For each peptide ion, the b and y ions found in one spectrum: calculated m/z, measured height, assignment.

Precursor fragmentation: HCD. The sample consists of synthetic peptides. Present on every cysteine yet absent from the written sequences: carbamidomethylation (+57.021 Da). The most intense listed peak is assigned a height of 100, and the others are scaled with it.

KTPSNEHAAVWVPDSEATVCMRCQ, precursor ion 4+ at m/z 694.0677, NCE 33
1320.670 / 8.68 b12
1221.601 / 4.67 b11
1035.522 / 6.26 b10
1025.432 / 6.45 y8
954.395 / 17.91 y7
910.434 / 7.12 b17^2+
874.916 / 5.66 b16^2+
853.348 / 20.03 y6
810.394 / 7.89 b15^2+
766.878 / 5.72 b14^2+
754.279 / 62.79 y5
660.838 / 47.97 b12^2+
657.320 / 11.30 b6
611.304 / 32.79 b11^2+
594.249 / 18.70 y4
518.265 / 28.83 b10^2+
468.730 / 16.89 b9^2+
463.208 / 11.63 y3
433.212 / 3.06 b8^2+
427.177 / 3.83 y6^2+
397.693 / 3.81 b7^2+
377.643 / 6.81 y5^2+
307.107 / 8.94 y2
230.150 / 6.85 b2
147.076 / 100.00 y1

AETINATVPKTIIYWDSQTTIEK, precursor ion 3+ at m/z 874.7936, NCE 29
1822.958 / 15.28 y15
1597.811 / 14.93 y13
1496.763 / 19.97 y12
1383.679 / 41.92 y11
1352.778 / 8.33 b13
1270.595 / 91.06 y10
1239.694 / 12.71 b12
1211.647 / 17.40 y21^2+
1161.123 / 14.58 y20^2+
1126.610 / 11.74 b11
1107.532 / 100.00 y9
1104.581 / 73.14 y19^2+
1047.560 / 31.40 y18^2+
1012.041 / 24.50 y17^2+
961.517 / 8.01 y16^2+
921.452 / 85.45 y8
911.983 / 82.86 y15^2+
863.457 / 8.86 y14^2+
806.425 / 55.22 y7
800.415 / 16.03 b8
799.409 / 8.39 y13^2+
719.393 / 7.86 y6
600.299 / 11.51 b6
591.335 / 18.42 y5
490.287 / 16.93 y4
389.239 / 15.92 y3
302.135 / 69.53 b3
276.155 / 16.32 y2
201.087 / 68.02 b2
147.113 / 20.48 y1

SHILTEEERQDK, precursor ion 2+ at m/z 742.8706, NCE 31
1338.628 / 1.57 b11
1260.643 / 40.65 y10
1223.601 / 1.95 b10
1147.559 / 58.79 y9
1095.543 / 1.72 b9
1034.475 / 36.18 y8
939.442 / 1.50 b8
933.427 / 13.12 y7
810.399 / 2.51 b7
804.385 / 8.97 y6
699.355 / 6.46 y11^2+
681.357 / 1.68 b6
675.342 / 7.33 y5
669.818 / 8.18 b11^2+
630.825 / 8.67 y10^2+
612.304 / 1.67 b10^2+
552.314 / 3.40 b5
546.299 / 4.88 y4
451.266 / 13.35 b4
338.182 / 70.41 b3
262.140 / 2.07 y2
225.098 / 100.00 b2
147.113 / 2.23 y1

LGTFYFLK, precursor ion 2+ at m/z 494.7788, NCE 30
875.466 / 100.00 y7
818.445 / 35.91 y6
729.361 / 12.62 b6
717.397 / 38.26 y5
570.329 / 36.18 y4
438.237 / 11.79 y7^2+
407.265 / 13.37 y3
272.160 / 8.94 b3
260.197 / 28.83 y2
171.113 / 52.49 b2
147.113 / 93.31 y1

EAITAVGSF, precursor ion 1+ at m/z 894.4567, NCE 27
729.378 / 12.37 b8
694.377 / 2.97 y7
642.346 / 17.38 b7
585.324 / 52.98 b6
581.293 / 18.85 y6
486.256 / 100.00 b5
480.245 / 19.79 y5
415.219 / 21.26 b4
409.208 / 22.46 y4
314.171 / 19.49 b3
310.140 / 15.08 y3
253.118 / 9.76 y2
201.087 / 19.92 b2
166.086 / 5.58 y1

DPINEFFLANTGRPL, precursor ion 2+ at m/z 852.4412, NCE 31
1491.795 / 12.71 y13
1475.728 / 10.47 b13
1378.711 / 71.29 y12
1264.668 / 34.77 y11
1135.626 / 65.38 y10
988.557 / 100.00 y9
863.393 / 14.31 b7
841.489 / 68.16 y8
728.405 / 76.37 y7
716.325 / 16.49 b6
657.368 / 45.97 y6
569.257 / 47.88 b5
543.325 / 17.25 y5
442.277 / 14.83 y4
440.214 / 30.54 b4
385.256 / 7.14 y3
326.171 / 30.98 b3
229.155 / 51.61 y2
213.087 / 44.82 b2
132.102 / 11.66 y1

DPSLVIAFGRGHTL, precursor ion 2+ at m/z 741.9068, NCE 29
1270.727 / 6.29 y12
1250.664 / 3.43 b12
1183.695 / 7.66 y11
1113.605 / 3.16 b11
1070.611 / 56.15 y10
1056.584 / 4.38 b10
971.542 / 100.00 y9
858.458 / 77.54 y8
843.461 / 2.94 b8
787.421 / 40.80 y7
696.393 / 12.79 b7
684.393 / 37.06 y13^2+
676.359 / 18.91 b13^2+
640.353 / 28.03 y6
635.867 / 4.09 y12^2+
625.836 / 11.26 b12^2+
625.356 / 20.53 b6
592.351 / 6.46 y11^2+
535.809 / 4.40 y10^2+
512.271 / 70.02 b5
486.275 / 2.82 y9^2+
427.230 / 11.40 y4
413.203 / 38.60 b4
370.208 / 2.19 y3
300.119 / 31.40 b3
233.150 / 5.60 y2
213.087 / 7.66 b2
132.102 / 3.00 y1

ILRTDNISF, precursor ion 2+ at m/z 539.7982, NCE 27
965.505 / 2.69 y8
913.510 / 42.72 b8
852.421 / 6.04 y7
826.478 / 100.00 b7
713.394 / 69.19 b6
599.351 / 6.77 b5
457.259 / 24.08 b8^2+
413.743 / 9.25 b7^2+
383.277 / 2.87 b3
366.202 / 1.20 y3
357.201 / 9.39 b6^2+
253.118 / 83.98 y2
227.175 / 2.19 b2
166.086 / 50.88 y1

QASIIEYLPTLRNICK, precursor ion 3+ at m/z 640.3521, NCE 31
1406.746 / 2.86 y11
1277.703 / 7.32 y10
1114.640 / 10.00 y9
1001.556 / 100.00 y8
904.503 / 3.02 y7
886.972 / 3.55 b15^2+
860.477 / 15.87 y14^2+
816.961 / 4.06 y13^2+
760.419 / 44.56 y12^2+
703.877 / 38.82 y11^2+
690.372 / 3.30 y5
639.355 / 24.95 y10^2+
557.824 / 20.67 y9^2+
501.282 / 51.61 y8^2+
307.143 / 60.30 y2
287.135 / 4.14 b3
200.103 / 11.85 b2
147.113 / 15.91 y1